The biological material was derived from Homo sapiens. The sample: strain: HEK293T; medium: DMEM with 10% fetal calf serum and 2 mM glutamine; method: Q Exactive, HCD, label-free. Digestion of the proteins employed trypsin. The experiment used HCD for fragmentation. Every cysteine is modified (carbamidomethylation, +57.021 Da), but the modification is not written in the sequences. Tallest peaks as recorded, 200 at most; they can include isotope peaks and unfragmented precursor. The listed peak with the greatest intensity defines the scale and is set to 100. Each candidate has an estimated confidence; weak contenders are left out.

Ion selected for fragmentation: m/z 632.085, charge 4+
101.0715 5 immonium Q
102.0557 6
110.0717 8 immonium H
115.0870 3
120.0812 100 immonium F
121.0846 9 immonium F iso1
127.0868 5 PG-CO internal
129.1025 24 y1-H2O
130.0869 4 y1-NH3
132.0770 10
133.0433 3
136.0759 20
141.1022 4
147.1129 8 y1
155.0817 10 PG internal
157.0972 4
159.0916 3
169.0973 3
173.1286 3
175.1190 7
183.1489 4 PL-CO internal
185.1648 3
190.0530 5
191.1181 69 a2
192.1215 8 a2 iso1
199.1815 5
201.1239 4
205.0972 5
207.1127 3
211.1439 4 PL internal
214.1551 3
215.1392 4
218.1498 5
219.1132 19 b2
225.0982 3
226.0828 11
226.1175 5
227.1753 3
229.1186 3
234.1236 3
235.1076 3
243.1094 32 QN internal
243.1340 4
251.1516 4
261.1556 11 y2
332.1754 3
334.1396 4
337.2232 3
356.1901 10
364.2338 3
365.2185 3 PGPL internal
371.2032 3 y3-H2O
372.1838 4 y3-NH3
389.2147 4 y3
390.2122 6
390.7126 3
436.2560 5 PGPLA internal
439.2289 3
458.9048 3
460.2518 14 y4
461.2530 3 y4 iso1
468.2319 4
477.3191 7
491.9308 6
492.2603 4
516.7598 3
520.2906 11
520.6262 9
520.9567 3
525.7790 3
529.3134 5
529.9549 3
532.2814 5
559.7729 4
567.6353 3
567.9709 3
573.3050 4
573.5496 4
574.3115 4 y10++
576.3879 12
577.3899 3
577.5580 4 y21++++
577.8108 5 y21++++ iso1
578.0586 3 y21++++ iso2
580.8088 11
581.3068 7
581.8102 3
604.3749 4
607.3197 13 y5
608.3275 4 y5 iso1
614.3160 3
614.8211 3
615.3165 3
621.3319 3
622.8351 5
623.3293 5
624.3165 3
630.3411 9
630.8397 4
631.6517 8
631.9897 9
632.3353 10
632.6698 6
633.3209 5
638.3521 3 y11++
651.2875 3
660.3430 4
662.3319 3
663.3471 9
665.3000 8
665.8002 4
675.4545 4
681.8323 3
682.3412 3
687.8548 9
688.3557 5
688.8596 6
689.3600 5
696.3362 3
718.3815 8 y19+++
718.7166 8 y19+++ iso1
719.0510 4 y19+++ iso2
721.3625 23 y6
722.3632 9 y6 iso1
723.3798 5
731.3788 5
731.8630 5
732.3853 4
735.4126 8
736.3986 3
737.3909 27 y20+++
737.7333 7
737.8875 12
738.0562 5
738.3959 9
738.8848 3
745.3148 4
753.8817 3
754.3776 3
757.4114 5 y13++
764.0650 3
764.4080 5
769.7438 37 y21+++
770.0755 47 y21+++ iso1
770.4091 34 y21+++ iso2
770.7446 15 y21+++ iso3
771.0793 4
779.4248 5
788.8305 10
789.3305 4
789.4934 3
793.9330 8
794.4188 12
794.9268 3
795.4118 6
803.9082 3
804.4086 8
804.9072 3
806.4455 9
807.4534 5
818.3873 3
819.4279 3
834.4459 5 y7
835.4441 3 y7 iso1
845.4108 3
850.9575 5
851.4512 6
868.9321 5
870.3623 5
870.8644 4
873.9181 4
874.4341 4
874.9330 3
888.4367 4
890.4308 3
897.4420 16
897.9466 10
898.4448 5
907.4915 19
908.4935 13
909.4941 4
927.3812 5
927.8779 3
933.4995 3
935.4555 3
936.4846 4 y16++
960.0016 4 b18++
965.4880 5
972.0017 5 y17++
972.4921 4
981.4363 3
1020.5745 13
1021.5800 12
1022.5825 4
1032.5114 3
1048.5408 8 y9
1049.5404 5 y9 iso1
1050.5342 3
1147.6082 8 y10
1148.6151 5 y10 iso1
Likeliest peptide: AFPGPLAKDDTHKVDVINFAQNK
How sure: almost certain
Elemental formula: C114H177N31O34
Calculated monoisotopic mass: 2524.3074 Da
Intensity explained: 45%
Backbone bonds with an ion: 16 of 22
Residues whose order the peaks leave open: A1-F2, P5-L6, K8-D10, T11-H12, D15-V16